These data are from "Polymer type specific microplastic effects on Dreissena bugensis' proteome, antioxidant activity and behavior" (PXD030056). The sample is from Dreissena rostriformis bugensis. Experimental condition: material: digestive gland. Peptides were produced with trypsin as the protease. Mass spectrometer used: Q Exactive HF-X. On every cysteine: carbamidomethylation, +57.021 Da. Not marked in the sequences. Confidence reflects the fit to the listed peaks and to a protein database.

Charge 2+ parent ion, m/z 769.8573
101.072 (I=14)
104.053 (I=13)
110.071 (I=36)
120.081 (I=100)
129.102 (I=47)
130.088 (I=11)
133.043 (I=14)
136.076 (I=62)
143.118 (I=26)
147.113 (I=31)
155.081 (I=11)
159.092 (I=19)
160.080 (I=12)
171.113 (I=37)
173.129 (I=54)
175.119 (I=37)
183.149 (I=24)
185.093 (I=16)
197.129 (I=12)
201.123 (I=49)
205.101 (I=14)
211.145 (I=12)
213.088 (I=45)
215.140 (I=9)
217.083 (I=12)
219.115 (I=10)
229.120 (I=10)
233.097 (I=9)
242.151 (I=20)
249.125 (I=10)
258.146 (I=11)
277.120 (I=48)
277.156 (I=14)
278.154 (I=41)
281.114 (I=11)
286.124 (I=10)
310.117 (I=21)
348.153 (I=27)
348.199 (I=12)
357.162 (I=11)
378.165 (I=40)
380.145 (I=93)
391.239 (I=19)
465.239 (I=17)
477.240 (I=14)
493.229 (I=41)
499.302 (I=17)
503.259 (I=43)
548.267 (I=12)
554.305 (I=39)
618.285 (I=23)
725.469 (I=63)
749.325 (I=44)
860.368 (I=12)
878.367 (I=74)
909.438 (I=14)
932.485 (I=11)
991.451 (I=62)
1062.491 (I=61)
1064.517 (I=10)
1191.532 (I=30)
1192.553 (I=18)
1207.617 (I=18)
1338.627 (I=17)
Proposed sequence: SLFEAIEMDQAER (99%)
Molecular formula: C65H103N17O24S
Calculated monoisotopic mass: 1537.7083 Da
Intensity explained: 37%
Measured neutral mass: 1537.700 Da
Residues the ladder does not order: S1-L2, Q10-E12
Identified fragments: 120.08 = imm. F; 878.37 = y7; 991.45 = y8; 1062.49 = y9; 173.13 = a2; 201.12 = b2; 749.33 = y6; 503.26 = y4; 175.12 = y1; 1191.53 = y10; 348.15 = internal FEA; 618.29 = y5; 101.07 = imm. Q; 477.24 = b4; 104.05 = imm. M; 548.27 = b5